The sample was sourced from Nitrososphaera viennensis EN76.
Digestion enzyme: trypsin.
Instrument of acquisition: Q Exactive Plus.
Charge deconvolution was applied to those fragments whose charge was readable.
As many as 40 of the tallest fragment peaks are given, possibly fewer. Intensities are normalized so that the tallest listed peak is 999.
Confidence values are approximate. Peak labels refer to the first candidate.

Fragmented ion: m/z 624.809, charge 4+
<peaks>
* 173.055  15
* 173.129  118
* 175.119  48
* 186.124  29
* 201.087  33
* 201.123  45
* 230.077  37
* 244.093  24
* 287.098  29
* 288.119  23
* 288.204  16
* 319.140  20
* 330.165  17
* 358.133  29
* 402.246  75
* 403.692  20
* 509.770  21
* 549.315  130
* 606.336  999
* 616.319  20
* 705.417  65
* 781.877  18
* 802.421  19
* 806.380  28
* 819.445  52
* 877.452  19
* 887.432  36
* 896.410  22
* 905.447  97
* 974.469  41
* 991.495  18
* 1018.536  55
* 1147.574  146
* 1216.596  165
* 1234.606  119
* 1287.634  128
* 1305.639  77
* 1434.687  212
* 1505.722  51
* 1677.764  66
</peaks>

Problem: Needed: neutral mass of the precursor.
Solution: In daltons, 2495.207, from (m/z − 1.00728) × 4.

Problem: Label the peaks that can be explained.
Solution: y(1) at 175.119 | y(2) at 288.204 | y(3) at 402.246 | y(4) at 549.315 | y(5) at 606.336 | y(7) at 819.445 | y(9) at 991.495 | b(2) at 201.123 | b(3) at 330.165 | b(7) at 806.380 | b(7)^2+ at 403.692 | b(8) at 905.447 | b(9) at 1018.536 | b(9)^2+ at 509.770 | b(10) at 1147.574 | b(11) at 1234.606 | b(12) at 1305.639 | b(13) at 1434.687 | b(14) at 1505.722 | b(15)^2+ at 781.877 | b(16) at 1677.764 | b(17)^2+ at 896.410 | y(7)-17 at 802.421 | b(8)-18 at 887.432 | b(11)-18 at 1216.596 | b(12)-18 at 1287.634 | a(2) at 173.129 | a(8) at 877.452 | internal GD at 173.055 | internal AE at 201.087 | internal DN at 230.077 | internal AGD at 244.093 | internal GDN at 287.098 | internal ESA at 288.119 | internal GFN at 319.140 | internal AGDN at 358.133

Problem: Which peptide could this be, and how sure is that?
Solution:
* SIETHHTVLESAEAGDNVGFNLR, almost certain